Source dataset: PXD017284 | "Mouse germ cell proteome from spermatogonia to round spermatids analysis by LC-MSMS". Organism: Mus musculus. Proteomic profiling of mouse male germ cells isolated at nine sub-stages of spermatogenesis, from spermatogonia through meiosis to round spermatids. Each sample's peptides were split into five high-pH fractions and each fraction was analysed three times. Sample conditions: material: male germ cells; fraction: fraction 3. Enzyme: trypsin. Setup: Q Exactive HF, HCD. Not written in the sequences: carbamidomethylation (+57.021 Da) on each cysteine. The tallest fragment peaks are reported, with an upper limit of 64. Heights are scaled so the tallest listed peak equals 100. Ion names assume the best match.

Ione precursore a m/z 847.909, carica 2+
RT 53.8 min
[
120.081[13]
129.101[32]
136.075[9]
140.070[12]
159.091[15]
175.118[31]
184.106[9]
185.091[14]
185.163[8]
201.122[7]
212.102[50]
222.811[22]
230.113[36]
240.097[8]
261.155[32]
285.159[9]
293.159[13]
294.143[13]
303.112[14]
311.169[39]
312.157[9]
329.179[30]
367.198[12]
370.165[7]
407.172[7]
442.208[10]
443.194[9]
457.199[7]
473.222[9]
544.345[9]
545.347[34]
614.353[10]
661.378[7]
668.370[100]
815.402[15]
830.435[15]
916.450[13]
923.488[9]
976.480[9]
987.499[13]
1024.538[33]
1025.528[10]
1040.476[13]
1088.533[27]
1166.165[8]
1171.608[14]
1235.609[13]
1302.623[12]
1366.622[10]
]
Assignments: y1 175.118; y6 668.370; y7 815.402; y8 916.450; y9 987.499; y10 1088.533; y11 1235.609; b2 230.113; b3 329.179; y9-CH4SO 923.488; y10-CH4SO 1024.538; y11-CH4SO 1171.608; b2-H2O 212.102; b3-H2O 311.169; b3-NH3 312.157; b4-H2O 442.208; b4-NH3 443.194; int TV 201.122; F immonium 120.081
Rank 1: QTVMFTATM(ox)PPAVER
Conf.: confident, 99%
PTMs: oxidation on M9 | Formula: C73H119N19O23S2 | Theoretical neutral mass: 1693.8168 Da | Matched intensity: 55% | Cleavages seen: 9 of 14 | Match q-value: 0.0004 | Protein match: Probable ATP-dependent RNA helicase DDX23 (Ddx23, D3Z0M9) | Precursor neutral mass: 1693.803 Da | Order taken from the database: Q1-T2, P10-E14